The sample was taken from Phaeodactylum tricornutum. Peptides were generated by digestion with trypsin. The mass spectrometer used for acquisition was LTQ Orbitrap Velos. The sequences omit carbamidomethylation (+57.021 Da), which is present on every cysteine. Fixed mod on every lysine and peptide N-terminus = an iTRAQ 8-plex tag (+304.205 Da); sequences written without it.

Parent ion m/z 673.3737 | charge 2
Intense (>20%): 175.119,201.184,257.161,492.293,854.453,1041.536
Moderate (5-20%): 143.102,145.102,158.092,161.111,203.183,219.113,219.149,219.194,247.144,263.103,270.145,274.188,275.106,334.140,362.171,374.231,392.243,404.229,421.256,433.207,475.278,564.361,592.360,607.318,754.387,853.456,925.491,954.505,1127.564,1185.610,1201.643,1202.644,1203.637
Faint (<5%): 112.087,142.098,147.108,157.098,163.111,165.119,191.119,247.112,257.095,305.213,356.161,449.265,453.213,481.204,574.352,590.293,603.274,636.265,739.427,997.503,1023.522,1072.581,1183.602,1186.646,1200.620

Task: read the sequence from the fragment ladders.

For precursor m/z 673.3737 and charge 2+: neutral mass 1344.733 Da.

We read the y series from the C-terminus, starting from water plus a proton (19.018):
y1 175.119: +156.101 = R
y2 274.188: +99.069 = V
y3 421.256: +147.068 = F
y4 492.293: +71.037 = A
y5 607.318: +115.025 = D
y6 754.387: +147.069 = F
y7 853.456: +99.069 = V
y8 954.505: +101.049 = T
Difference between MH+ and the last y ion: 391.24 = S with the terminal +304.21

b ladder (N-terminus first), start = proton (1.007):
b1 392.243: +391.236 = S with the terminal +304.21
b3 592.360: +200.117 = maybe L/I + S, or T + V; order not shown
b4 739.427: +147.067 = F
b5 854.453: +115.026 = D
b6 925.491: +71.038 = A
Last b ion to whole peptide (MH+, less water): 402.24 = residues not identified by this step

We match the spectrum to STVFDAFVR, calculated mass 1344.734 Da.

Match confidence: 0.99
What each peak is: 112.087 [immonium R-NH3] | 158.092 [y1-NH3] | 175.119 [y1] | 191.119 [int(AF-CO)] | 219.113 [int(AF)] | 219.149 [int(VF-CO)] | 247.144 [int(VF)] | 257.161 [y2-NH3] | 263.103 [int(FD)] | 274.188 [y2] | 305.213 [whole tag] | 334.140 [int(FDA)] | 362.171 [int(VFD)] | 392.243 [b1] | 404.229 [y3-NH3] | 421.256 [y3] | 433.207 [int(VFDA)] | 475.278 [b2-H2O] | 481.204 [int(FDAF)] | 492.293 [y4] | 564.361 [a3] | 574.352 [b3-H2O] | 590.293 [y5-NH3] | 592.360 [b3] | 607.318 [y5] | 739.427 [b4] | 754.387 [y6] | 853.456 [y7] | 854.453 [b5] | 925.491 [b6] | 954.505 [y8]